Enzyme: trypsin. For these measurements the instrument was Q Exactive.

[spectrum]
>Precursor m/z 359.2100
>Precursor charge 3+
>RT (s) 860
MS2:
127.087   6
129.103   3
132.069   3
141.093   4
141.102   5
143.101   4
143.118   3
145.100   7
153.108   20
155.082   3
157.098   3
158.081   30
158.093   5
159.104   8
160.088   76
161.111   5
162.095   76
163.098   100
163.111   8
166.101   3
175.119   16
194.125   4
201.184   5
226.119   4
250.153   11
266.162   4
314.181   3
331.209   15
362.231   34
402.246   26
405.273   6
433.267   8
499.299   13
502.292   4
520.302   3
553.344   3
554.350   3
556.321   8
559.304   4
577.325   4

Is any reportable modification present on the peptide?
Yes, it carries an iTRAQ 8-plex tag on the N-terminus.

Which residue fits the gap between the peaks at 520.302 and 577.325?
With a residue mass of 57.021, glycine (G) matches the gap of 57.023.

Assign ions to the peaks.
175.119: y1 +R
331.209: y3 +GV
402.246: y4 +A
499.299: y5 +P
250.153: y5++
556.321: y6 +G
362.231: b1 +[+304.2054]-G
433.267: b2 +A
520.302: b3 +S
577.325: b4 +G
158.093: y1-NH3
314.181: y3-NH3
502.292: b3-H2O
405.273: a2
226.119: int. GPA

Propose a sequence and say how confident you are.
[+304.2054]-GASGPAGVR
Est. probability: 0.99

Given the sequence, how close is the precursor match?
Theory gives m/z 359.2102; the error is then -0.6 ppm.